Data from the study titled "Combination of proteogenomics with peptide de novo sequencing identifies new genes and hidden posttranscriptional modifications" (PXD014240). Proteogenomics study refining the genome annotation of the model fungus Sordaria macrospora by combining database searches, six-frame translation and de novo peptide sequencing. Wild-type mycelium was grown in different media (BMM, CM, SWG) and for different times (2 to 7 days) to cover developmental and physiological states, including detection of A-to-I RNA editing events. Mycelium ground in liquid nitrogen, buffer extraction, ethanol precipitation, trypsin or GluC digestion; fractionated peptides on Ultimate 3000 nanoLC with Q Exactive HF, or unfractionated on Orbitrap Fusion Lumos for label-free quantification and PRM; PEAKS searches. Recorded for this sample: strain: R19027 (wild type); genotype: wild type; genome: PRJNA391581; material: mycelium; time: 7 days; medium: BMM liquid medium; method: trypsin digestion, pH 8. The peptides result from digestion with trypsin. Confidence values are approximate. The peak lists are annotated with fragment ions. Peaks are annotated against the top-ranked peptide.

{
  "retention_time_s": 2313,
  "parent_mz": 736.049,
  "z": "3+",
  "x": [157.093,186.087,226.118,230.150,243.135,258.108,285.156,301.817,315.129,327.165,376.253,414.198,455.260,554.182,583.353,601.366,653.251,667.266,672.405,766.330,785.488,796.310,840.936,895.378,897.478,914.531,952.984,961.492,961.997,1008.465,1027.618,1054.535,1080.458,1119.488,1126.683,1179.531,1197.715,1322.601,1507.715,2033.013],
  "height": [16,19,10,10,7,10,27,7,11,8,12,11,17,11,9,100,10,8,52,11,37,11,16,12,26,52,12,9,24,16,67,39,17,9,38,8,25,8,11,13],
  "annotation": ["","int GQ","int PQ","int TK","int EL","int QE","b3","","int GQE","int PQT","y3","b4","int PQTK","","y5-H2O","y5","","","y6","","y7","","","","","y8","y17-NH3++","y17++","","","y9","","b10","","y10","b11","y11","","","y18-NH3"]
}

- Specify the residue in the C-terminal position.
  Lysine [K].

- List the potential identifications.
  1) VGQELDDDHAVIEIAPQTKK, probability 0.99

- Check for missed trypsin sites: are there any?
  1, on the C-terminal side of K19.

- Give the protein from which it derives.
  Probable acetate kinase (SMACR_04303, A0A8S8ZY34), residues 414 to 433.

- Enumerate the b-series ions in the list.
  b3, b4, b10 and b11.

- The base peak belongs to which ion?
  Ion y5 is the peak at m/z 601.366: the last 5 residues (PQTKK), charge 1+.